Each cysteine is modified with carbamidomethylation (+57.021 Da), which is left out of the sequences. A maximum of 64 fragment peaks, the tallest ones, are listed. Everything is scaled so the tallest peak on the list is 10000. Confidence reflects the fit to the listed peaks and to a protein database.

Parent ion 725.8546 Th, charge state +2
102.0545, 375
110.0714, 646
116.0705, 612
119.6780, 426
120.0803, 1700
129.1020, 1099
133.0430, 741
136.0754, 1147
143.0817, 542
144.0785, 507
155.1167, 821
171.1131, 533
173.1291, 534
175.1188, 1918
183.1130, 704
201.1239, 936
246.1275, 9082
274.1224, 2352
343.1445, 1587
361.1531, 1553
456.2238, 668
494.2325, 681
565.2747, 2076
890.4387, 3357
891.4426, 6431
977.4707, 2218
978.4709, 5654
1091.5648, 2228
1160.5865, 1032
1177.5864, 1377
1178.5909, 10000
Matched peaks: {"120.0803": "immonium F", "133.0430": "a1", "173.1291": "int. IS-CO", "175.1188": "y1", "183.1130": "int. IS-H2O", "201.1239": "int. IS", "246.1275": "a2", "274.1224": "b2", "343.1445": "b3-H2O", "361.1531": "b3", "456.2238": "b4-H2O", "494.2325": "y4", "565.2747": "y5", "890.4387": "y8", "977.4707": "y9", "1177.5864": "y11"}
Putative IDs:
1. CISLSPLDAFGDR: 0.99
Modifications: only the fixed ones | Share of listed intensity explained: 50% | Protein match: Nucleoporin FG repeat region protein (TGME49_313430, S8EXW7) | Species: Toxoplasma gondii

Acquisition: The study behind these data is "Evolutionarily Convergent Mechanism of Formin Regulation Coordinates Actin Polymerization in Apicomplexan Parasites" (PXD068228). Derived from Toxoplasma gondii ME49. Conditions of this sample: strain: ME49; extract: in-gel tryptic digest. Digestion enzyme: trypsin. Spectrometer: Orbitrap Eclipse.